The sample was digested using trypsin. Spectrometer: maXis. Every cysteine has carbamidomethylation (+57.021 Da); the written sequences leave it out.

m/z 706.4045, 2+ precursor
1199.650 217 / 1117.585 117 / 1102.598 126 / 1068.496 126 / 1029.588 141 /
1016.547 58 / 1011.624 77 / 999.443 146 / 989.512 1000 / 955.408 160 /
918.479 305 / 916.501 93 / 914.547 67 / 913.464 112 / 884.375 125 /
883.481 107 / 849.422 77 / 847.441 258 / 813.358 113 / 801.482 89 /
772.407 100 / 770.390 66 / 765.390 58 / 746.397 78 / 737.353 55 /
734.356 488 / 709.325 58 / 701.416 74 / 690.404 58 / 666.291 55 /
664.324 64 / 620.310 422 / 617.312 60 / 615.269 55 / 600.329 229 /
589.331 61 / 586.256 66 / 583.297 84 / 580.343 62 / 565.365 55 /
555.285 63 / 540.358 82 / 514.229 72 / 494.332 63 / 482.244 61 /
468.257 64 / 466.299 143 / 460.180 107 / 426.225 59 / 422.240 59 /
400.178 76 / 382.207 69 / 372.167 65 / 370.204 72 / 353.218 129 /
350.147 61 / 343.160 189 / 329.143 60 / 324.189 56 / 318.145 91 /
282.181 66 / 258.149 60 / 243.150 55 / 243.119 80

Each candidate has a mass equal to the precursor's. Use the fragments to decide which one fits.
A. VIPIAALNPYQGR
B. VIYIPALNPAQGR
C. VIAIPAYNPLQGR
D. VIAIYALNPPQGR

A fits best. b and y ions with a match: 10 for A, 2 for B, 6 for C and 2 for D.

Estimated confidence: high, 99%
Assigned peaks: y5 = 620.310, y6 = 734.356, y7 = 847.441, y8 = 918.479, y9 = 989.512, y10 = 1102.598, y11 = 1199.650, y11^2 = 600.329, b5 = 494.332, b6 = 565.365, int PIA = 282.181, int PIAA = 353.218, int PIAAL = 466.299, int PIAALN = 580.343